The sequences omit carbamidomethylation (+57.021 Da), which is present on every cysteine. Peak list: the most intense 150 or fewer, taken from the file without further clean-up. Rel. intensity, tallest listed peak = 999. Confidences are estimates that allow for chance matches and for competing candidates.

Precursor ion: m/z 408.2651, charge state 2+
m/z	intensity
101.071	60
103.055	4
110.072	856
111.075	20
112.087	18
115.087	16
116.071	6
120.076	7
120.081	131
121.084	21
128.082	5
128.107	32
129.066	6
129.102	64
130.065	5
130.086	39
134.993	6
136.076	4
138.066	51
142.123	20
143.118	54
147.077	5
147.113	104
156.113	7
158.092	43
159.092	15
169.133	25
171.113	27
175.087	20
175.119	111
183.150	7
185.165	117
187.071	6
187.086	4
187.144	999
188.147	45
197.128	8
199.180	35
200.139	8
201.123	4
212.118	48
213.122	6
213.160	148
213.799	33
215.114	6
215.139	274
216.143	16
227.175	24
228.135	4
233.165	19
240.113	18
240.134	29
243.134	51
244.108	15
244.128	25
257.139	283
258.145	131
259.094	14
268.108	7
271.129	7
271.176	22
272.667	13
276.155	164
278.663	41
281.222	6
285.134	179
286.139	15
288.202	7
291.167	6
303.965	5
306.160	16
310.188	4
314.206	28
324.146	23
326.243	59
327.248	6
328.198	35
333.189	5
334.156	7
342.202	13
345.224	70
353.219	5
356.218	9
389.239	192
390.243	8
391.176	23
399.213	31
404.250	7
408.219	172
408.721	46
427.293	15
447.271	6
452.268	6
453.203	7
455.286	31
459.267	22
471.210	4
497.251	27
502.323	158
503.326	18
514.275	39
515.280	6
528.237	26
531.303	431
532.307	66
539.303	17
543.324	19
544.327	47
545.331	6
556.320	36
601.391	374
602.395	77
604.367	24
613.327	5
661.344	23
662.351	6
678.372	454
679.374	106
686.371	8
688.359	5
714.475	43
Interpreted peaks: 187.144 is a(2)+ | 601.391 is y(5)+ | 215.139 is b(2)+ | 389.239 is y(3)+ | 276.155 is y(2)+ | 502.323 is y(4)+ | 258.145 is y(2)-H2O+ | 147.113 is y(1)+ | 602.395 is y(5)+ isotope | 129.102 is y(1)-H2O+ | 326.243 is LVI internal | 188.147 is a(2)+ isotope | 714.475 is y(6)+ | 130.086 is y(1)-NH3+ | 455.286 is VIIE internal | 314.206 is b(3)+ | 503.326 is y(4)+ isotope | 216.143 is b(2)+ isotope | 427.293 is b(4)+ | 356.218 is IIE internal | 390.243 is y(3)+ isotope | 197.128 is b(2)-H2O+ | 327.248 is LVI internal isotope
Leading candidate: TLVIIEK - 0.99
Modified residues: none
Elemental formula: C38H70N8O11
Monoisotopic mass: 814.5164 Da
Mass error: -0.9 ppm
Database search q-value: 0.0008
From protein: Protein PAT1 homolog 1 (Patl1, Q3TC46)
Protein's organism: Mus musculus
Precursor neutral mass: 814.516 Da
Order not shown by the fragments: none

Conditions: The biological material was derived from Mus musculus. Sample details: strain: mHippoE-2; material: hippocampal cell line lysate; extract: RNA pulldown, streptavidin-agarose, biotin elution. Digestion was done with trypsin. The instrument in this experiment was Q Exactive HF.